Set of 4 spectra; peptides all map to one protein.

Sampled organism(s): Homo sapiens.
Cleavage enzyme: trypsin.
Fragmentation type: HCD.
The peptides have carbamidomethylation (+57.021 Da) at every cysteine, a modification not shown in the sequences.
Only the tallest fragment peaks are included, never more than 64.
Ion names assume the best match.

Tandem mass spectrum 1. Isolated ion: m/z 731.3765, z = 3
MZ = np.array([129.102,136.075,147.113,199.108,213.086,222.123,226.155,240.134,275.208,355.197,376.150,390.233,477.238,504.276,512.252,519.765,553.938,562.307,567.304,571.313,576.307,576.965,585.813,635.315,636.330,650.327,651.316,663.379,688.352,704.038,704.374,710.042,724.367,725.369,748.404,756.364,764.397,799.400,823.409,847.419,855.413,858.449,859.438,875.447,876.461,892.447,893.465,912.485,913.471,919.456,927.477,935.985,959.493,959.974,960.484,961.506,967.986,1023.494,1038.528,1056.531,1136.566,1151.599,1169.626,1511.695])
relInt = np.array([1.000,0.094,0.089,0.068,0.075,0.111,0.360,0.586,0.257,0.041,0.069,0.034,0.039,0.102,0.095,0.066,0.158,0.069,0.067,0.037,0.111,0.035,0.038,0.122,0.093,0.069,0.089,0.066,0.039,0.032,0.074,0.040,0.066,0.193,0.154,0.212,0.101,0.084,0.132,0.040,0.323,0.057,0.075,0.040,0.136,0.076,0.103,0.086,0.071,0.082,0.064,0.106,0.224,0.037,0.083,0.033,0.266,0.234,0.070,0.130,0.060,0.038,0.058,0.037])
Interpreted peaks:
147.113: y1
275.208: y2
390.233: y3
504.276: y4
635.315: y5
748.404: y6
876.461: y7
1023.494: y8
512.252: y8 2+
1136.566: y9
650.327: y10 2+
756.364: y12 2+
855.413: y14 2+
919.456: y15 2+
967.986: y16 2+
355.197: b3
893.465: b8
1056.531: b9
1169.626: b10
129.102: y1-H2O
858.449: y7-H2O
859.438: y7-NH3
959.493: y8-CH4SO
724.367: y12-CH4SO 2+
823.409: y14-CH4SO 2+
935.985: y16-CH4SO 2+
240.134: b2-H2O
663.379: b6-H2O
875.447: b8-H2O
1038.528: b9-H2O
519.765: b9-H2O 2+
1151.599: b10-H2O
576.307: b10-H2O 2+
710.042: prec-CH4SO 3+
725.369: prec-H2O 3+
199.108: int. PT
213.086: int. PD
226.155: int. KP
376.150: int. PDY
636.330: int. PKPTPD
136.075: Imm-Y
Possible identities:
  EKPKPTPDYLM[Oxidation]QLMNDKK (0.98)

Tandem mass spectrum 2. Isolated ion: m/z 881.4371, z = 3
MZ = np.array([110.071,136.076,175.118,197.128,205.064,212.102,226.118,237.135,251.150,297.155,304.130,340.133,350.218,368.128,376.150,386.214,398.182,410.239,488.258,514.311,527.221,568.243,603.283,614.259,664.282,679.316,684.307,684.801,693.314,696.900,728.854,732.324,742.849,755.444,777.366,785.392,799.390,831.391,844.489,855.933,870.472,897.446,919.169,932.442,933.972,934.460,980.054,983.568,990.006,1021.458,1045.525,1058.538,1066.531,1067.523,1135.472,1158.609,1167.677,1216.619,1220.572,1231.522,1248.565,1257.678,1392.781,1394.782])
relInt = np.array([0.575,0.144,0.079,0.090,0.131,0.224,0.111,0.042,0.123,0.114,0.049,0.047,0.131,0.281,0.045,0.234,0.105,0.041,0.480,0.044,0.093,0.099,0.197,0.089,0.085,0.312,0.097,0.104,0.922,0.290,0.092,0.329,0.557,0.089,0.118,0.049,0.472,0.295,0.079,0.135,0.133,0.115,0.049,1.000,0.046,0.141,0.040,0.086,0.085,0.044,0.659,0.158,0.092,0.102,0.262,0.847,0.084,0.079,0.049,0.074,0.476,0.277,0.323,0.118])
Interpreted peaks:
175.118: y1
488.258: y4
603.283: y5
732.324: y6
831.391: y7
932.442: y8
1045.525: y9
1158.609: y10
1257.678: y11
990.006: y17 2+
1058.538: y18 2+
212.102: b2
398.182: b3
527.221: b4
664.282: b5
777.366: b6
1135.472: b9
568.243: b9 2+
1248.565: b10
693.314: b11 2+
742.849: b12 2+
799.390: b13 2+
855.933: b14 2+
684.307: b11-H2O 2+
684.801: b11-NH3 2+
897.446: b15-H2O 2+
1220.572: a10
237.135: int. HV
251.150: int. HL
350.218: int. LHV
110.071: Imm-H
Possible identities:
  PNWEHLNEDLHVLITVEDAQNR (0.99)

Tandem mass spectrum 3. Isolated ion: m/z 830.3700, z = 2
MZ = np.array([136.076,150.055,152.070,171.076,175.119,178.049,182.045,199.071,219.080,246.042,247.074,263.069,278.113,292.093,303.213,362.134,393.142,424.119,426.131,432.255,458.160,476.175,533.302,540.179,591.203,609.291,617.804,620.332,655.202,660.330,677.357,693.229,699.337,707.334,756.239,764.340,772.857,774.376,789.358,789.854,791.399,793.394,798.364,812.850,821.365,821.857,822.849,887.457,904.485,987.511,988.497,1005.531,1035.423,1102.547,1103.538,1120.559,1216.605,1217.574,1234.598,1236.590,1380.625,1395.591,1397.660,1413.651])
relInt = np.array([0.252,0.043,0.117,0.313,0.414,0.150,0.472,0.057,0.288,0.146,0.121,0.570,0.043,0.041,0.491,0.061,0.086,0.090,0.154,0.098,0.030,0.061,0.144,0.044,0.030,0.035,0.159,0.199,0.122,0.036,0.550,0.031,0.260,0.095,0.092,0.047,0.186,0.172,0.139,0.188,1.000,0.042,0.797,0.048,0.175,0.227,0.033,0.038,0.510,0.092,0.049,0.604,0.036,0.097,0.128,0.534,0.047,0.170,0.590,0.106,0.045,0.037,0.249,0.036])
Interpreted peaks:
175.119: y1
303.213: y2
432.255: y3
533.302: y4
620.332: y5
677.357: y6
791.399: y7
904.485: y8
1005.531: y9
1120.559: y10
1234.598: y11
617.804: y11 2+
1397.660: y12
699.337: y12 2+
772.857: y13 2+
263.069: b2
426.131: b3
540.179: b4
655.202: b5
660.330: y6-NH3
774.376: y7-NH3
887.457: y8-NH3
987.511: y9-H2O
988.497: y9-NH3
1102.547: y10-H2O
1103.538: y10-NH3
1217.574: y11-NH3
609.291: y11-NH3 2+
1380.625: y12-NH3
764.340: y13-NH3 2+
199.071: b2-CH4SO
362.134: b3-CH4SO
476.175: b4-CH4SO
591.203: b5-CH4SO
798.364: prec-CH4SO 2+
821.365: prec-H2O 2+
821.857: prec-NH3 2+
278.113: int. YN
393.142: int. YND
136.076: Imm-Y
Possible identities:
  DM[Oxidation]YNDTLNGSTEKR (0.99)

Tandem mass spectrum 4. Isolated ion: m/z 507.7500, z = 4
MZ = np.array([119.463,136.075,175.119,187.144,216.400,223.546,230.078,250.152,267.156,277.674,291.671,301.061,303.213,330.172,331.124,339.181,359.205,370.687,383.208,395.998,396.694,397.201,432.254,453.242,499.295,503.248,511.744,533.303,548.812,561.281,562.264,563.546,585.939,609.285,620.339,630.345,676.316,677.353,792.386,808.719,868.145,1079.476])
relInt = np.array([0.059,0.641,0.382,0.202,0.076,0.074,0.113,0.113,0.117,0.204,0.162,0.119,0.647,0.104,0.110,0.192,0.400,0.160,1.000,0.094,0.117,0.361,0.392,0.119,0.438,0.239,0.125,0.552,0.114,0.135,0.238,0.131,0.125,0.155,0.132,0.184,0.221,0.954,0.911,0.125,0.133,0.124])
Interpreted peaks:
175.119: y1
303.213: y2
432.254: y3
533.303: y4
267.156: y4 2+
620.339: y5
677.353: y6
339.181: y6 2+
792.386: y7
396.694: y7 2+
453.242: y8 2+
561.281: y10 2+
499.295: b4
250.152: b4 2+
630.345: b5
397.201: b6 2+
511.744: b8 2+
562.264: b9 2+
676.316: b11 2+
330.172: y6-H2O 2+
609.285: y11-H2O 2+
503.248: prec-H2O 4+
230.078: int. ND
331.124: int. NDT
136.075: Imm-Y
Possible identities:
  VRKDMYNDTLN[Deamidated]GSTEKR (0.99)

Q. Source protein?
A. KH domain-containing RNA-binding protein QKI (QKI, Q96PU8).

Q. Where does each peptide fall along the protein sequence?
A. EKPKPTPDYLMQLMNDKK (9-26), VRKDMYNDTLNGSTEKR (52-68), DMYNDTLNGSTEKR (55-68), PNWEHLNEDLHVLITVEDAQNR (142-163).

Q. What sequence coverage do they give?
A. 57 of the 341 residues, or 17%.